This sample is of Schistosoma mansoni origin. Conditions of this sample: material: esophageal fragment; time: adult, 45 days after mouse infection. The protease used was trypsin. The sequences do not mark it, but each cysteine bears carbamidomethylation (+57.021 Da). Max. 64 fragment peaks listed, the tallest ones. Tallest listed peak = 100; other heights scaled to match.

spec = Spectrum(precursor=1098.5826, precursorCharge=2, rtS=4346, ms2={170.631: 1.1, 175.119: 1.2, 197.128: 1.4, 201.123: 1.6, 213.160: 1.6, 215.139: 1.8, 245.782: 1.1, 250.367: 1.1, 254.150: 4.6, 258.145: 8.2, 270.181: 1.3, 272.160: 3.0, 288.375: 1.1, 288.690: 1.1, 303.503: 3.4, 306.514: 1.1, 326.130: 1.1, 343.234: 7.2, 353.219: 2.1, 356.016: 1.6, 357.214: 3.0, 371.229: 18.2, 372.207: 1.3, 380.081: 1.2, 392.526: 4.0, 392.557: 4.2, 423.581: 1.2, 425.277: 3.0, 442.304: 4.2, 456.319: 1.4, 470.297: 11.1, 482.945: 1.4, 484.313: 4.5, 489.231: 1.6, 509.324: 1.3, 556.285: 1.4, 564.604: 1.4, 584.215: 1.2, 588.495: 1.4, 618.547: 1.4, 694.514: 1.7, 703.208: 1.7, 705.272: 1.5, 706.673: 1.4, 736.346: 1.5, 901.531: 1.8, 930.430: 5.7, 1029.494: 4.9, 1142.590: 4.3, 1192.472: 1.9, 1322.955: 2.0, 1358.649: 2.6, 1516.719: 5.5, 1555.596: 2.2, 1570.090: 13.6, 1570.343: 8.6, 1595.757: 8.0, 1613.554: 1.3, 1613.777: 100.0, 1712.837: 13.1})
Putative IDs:
1) ITGVIVPGTSEIVSASEAFYR: 99%
Modifications: none; Theoretical neutral mass: 2195.1474 Da; Precursor error: +1.5 ppm; Intensity explained: 68%; Bonds covered: 12 of 20
Fragment assignments: y1 = 175.119, b2-H2O = 197.128, int(VI) = 213.160, b2 = 215.139, b3-H2O = 254.150, int(TGV) = 258.145, int(GVI) = 270.181, b3 = 272.160, a4 = 343.234, b4-H2O = 353.219, b4 = 371.229, a5 = 456.319, b5 = 484.313, y4 = 556.285, y8 = 930.430, y9 = 1029.494, y10 = 1142.590, y12 = 1358.649, y14 = 1516.719, y15-H2O = 1595.757, y15 = 1613.777, y16 = 1712.837